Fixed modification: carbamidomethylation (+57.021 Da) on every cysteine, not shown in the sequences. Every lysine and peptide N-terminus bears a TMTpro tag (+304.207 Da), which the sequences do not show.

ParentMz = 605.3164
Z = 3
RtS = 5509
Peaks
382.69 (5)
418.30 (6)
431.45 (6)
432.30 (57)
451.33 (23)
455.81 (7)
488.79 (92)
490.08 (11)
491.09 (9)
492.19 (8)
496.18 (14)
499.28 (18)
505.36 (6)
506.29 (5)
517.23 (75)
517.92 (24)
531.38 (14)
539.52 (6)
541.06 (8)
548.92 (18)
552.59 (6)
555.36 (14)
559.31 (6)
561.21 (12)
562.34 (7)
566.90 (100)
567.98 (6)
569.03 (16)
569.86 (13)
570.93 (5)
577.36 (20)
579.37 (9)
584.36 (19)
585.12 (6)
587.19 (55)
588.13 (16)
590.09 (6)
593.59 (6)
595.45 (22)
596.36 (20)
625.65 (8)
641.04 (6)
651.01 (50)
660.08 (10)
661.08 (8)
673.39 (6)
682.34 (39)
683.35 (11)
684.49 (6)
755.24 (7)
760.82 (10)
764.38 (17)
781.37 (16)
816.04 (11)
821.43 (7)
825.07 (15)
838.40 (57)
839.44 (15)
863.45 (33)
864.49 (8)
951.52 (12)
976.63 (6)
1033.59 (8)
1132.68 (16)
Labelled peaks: y(4) 496.18 | y(6) 682.34 | y(7) 781.37 | y(8) 838.40 | y(9) 951.52 | b(1) 418.30 | b(4) 764.38 | b(5) 863.45 | b(5)++ 432.30 | b(6) 976.63 | b(6)++ 488.79 | b(7) 1033.59 | b(7)++ 517.23 | b(8) 1132.68 | b(8)++ 566.90 | b(10)++ 660.08 | b(12)++ 760.82 | b(13)++ 825.07 | y(5)-H2O 577.36 | b(10)-H2O++ 651.01 | b(13)-H2O++ 816.04 | y(6) 13C 683.35 | y(8) 13C 839.44 | b(5) 13C 864.49
Candidates, best first:
#1 LGCEVLGVSVDSQF (99%)
Molecular formula: C73[13C]7H129N17[15N]2O26S
Mass error: +1.2 ppm
Share of listed intensity explained: 60%
Backbone bonds with an ion: 9 of 13
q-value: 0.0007
Source protein: Peroxiredoxin-2 (PRDX2, P32119)
Position in protein: 68-81
Species: Homo sapiens
Measured neutral mass: 1812.927 Da
Termini: one end was not made by the enzyme
Residues the ladder does not order: G2-E4, S9-V10, D11-S12

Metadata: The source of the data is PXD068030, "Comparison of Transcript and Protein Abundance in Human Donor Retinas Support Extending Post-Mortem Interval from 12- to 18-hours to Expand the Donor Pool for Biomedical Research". The biological material was derived from Homo sapiens. Recorded for this sample: material: retina (macular punch inferior to fovea); mixed in multiplex: post-mortem interval 12 h and 18 h, 7 donors; fraction: high pH fraction 23% acetonitrile. Protein cleavage by trypsin. Acquisition details: instrument Orbitrap Eclipse, fragmentation CID. Fragment m/z values are accurate only to about 0.5.